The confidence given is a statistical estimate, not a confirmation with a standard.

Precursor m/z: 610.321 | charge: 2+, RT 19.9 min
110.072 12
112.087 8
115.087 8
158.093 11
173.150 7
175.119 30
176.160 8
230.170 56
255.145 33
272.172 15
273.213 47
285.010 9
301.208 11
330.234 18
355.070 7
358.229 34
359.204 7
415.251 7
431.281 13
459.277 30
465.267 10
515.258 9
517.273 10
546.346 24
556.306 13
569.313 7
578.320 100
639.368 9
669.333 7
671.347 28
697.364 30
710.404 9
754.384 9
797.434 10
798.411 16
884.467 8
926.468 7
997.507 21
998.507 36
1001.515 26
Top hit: [+229.1629]-QTPM[+15.9949]ASSPR, probability 85%; alternatively [+229.1629]-QTP[+15.9949]MASSPR, probability 15%
Same sequence; the site is what is uncertain.
Monoisotopic mass: 1218.6230 Da
Intensity explained: 59%
Bond coverage: 6 of 8
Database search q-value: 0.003
Source protein: Heterochromatin protein 1-binding protein 3 (Hp1bp3, Q3TEA8)
Residues: 152-160
Protein's organism: Mus musculus
Observed mass: 1218.627 Da
Order not fixed by the main ion series: P3-M4, A5-S6
Annotated peaks (first sequence):
m/z 112.09: imm. R-17
m/z 158.09: y1-17
m/z 175.12: y1
m/z 230.17: whole tag
m/z 255.15: y2-17
m/z 272.17: y2
m/z 330.23: a1
m/z 358.23: b1
m/z 359.20: y3
m/z 431.28: a2
m/z 459.28: b2
m/z 517.27: y5
m/z 578.32: precursor-64^2
m/z 639.37: b4-64
m/z 697.36: y7-64
m/z 710.40: b5-64
m/z 797.43: b6-64
m/z 798.41: y8-64
m/z 884.47: b7-64

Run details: The analysed material came from Mus musculus. Sample conditions: material: skeletal muscle. The digesting enzyme was trypsin. Source instrument: Q Exactive HF.